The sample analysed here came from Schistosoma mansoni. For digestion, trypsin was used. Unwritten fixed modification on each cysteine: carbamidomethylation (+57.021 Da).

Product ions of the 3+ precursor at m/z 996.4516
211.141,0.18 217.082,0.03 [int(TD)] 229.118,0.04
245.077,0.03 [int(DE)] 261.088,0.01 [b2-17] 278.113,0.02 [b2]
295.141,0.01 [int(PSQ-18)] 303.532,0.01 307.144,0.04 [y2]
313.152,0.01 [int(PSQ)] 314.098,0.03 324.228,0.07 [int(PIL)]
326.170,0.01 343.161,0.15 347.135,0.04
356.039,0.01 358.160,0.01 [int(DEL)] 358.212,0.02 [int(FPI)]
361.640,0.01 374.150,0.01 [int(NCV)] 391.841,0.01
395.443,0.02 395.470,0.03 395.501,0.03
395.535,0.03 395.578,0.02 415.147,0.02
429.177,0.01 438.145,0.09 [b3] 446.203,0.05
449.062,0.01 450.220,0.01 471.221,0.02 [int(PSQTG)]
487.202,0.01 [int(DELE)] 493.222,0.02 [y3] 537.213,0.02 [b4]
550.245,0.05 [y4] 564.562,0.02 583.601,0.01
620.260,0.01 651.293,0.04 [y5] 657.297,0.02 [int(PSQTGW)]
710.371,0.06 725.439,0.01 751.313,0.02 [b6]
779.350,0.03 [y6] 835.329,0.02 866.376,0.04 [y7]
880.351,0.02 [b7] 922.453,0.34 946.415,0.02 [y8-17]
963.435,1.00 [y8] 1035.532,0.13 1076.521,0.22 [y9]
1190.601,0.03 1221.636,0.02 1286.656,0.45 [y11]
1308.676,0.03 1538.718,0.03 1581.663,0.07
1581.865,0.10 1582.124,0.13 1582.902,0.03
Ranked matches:
  YNCVVDELETDESFPILPSQTGWCK (0.99)
Modifications: only the fixed ones
Elemental formula: C131H195N31O45S2
Precursor error: -1.2 ppm
Intensity explained: 57%
Bonds covered: 14 of 24
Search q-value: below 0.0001
Source protein: Putative beta-arrestin 1 (A0A3Q0KKD3)
Protein positions: 296-320
Organism: Schistosoma mansoni
Measured neutral mass: 2986.333 Da
Order taken from the database: Y1-N2, V5-D6, L8-F14, P15-I16, C24-K25